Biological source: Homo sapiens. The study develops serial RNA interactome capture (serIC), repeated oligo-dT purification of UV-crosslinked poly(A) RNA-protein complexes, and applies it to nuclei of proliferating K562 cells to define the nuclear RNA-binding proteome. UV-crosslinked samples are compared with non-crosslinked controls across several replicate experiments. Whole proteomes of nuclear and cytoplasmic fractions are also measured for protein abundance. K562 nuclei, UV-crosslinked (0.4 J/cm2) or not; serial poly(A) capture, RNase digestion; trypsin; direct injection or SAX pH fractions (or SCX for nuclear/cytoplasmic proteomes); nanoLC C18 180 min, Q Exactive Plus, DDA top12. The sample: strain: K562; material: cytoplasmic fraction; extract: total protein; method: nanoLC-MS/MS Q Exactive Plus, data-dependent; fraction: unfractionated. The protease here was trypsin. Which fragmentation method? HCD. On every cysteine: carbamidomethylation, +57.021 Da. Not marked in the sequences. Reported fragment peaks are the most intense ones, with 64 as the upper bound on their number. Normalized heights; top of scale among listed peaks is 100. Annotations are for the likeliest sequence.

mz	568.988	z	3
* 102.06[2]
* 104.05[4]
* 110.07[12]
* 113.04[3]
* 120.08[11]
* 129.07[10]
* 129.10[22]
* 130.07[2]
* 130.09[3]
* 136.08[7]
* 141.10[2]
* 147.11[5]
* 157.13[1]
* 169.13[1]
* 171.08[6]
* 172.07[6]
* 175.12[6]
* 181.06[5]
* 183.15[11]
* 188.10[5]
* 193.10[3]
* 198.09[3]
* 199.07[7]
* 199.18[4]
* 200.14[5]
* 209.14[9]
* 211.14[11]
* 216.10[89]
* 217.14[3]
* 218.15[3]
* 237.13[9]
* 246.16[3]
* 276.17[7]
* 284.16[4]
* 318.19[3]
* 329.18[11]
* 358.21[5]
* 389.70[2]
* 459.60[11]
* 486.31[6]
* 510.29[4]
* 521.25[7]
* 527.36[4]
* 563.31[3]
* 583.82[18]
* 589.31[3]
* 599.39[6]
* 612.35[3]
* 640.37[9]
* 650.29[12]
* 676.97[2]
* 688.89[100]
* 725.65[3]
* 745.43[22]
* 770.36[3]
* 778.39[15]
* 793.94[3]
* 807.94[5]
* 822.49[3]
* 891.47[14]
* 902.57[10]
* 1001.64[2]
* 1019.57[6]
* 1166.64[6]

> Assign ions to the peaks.
175.12 [y_1], 521.25 [y_4], 650.29 [y_5], 778.39 [y_6], 389.70 [y_6++], 891.47 [y_7], 1019.57 [y_8], 510.29 [y_8++], 1166.64 [y_9], 583.82 [y_9++], 640.37 [y_10++], 688.89 [y_11++], 459.60 [y_11+++], 745.43 [y_12++], 216.10 [b_2], 329.18 [b_3], 793.94 [y_13-NH3++], 198.09 [b_2-H2O], 199.07 [b_2-NH3], 188.10 [a_2], 563.31 [prec-NH3+++], 183.15 [LP-CO internal], 211.14 [LP internal], 276.17 [FK internal], 358.21 [PIF internal], 486.31 [PIFK internal], 599.39 [PIFKL internal], 102.06 [Imm-E], 120.08 [Imm-F]

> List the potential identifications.
TNLPIFKLKESCVR (99%)